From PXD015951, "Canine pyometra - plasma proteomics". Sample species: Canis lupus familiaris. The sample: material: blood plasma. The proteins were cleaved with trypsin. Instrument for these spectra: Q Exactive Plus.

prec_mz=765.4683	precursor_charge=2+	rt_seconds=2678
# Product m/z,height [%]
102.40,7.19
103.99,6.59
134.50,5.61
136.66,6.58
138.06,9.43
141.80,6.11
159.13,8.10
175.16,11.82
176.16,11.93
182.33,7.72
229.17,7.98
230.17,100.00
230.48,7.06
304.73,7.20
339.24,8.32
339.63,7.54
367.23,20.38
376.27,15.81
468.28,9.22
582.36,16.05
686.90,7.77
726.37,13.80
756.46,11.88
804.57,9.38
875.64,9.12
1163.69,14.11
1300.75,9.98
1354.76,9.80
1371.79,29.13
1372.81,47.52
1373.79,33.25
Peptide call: [TMT6plex]-HTEEAK[TMT6plex]K[TMT6plex] (medium)
Annotation:
376.27 y_1
804.57 y_3
1163.69 y_6
582.36 y_6(2+)
367.23 b_1
468.28 b_2
726.37 b_4
339.24 a_1
756.46 parent-18(2+)
230.17 tag ion